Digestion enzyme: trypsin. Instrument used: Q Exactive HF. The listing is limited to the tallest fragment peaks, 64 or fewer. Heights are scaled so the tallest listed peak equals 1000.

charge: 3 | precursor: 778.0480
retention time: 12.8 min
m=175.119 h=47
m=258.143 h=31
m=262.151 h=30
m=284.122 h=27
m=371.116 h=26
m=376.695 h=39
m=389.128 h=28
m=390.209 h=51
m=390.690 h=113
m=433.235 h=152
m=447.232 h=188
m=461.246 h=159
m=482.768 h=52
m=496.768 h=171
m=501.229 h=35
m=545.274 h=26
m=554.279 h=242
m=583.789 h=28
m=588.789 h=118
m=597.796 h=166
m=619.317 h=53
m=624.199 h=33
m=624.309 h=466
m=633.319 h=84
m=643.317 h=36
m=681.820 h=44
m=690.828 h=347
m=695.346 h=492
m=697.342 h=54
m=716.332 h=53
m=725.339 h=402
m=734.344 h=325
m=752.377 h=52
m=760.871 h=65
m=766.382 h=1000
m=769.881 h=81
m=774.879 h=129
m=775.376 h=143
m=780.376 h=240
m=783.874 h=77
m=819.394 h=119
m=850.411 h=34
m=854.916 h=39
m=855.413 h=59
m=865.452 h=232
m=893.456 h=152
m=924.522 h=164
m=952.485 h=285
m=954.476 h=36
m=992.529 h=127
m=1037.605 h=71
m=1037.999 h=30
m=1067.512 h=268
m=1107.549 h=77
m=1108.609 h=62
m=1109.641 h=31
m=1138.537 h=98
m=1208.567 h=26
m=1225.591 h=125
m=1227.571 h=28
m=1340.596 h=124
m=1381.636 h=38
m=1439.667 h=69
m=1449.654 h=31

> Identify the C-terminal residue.
Arginine (R).

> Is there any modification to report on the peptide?
No reportable modification.

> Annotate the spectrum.
175.12 y1 +R, 262.15 y2 +S, 390.21 y3 +Q, 461.25 y4 +A, 624.31 y5 +Y, 695.35 y6 +A, 766.38 y7 +A, 865.45 y8 +V, 433.24 y8^2, 952.49 y9 +S, 1067.51 y10 +D, 1138.54 y11 +A, 1225.59 y12 +S, 1340.60 y13 +D, 1439.67 y14 +V, 1038.00 y19^2, 258.14 b3 +TGV, 643.32 b6 +NDR, 780.38 b7 +H, 390.69 b7^2, 893.46 b8 +I, 447.23 b8^2, 992.53 b9 +V, 496.77 b9^2, 1107.55 b10 +D, 554.28 b10^2, 597.80 b11^2 +S, 633.32 b12^2 +A, 690.83 b13^2 +D, 734.34 b14^2 +S, 783.87 b15^2 +V, 819.39 b16^2 +A, 854.92 b17^2 +A, 545.27 b10-H2O^2, 588.79 b11-H2O^2, 681.82 b13-H2O^2, 1449.65 b14-H2O, 725.34 b14-H2O^2, 774.88 b15-H2O^2, 752.38 a7, 389.13 int(DSAD), 775.38 b15-H2O^2 13C, 855.41 b17^2 13C

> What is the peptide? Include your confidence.
TGVNDRHIVDSADSVAAYAQSR (confidence 0.99)

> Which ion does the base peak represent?
m/z 766.382 is identified as y7, representing the last 7 residues (AAYAQSR), charge 1+.

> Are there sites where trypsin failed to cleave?
No cut occurred after R6, so the count is 1.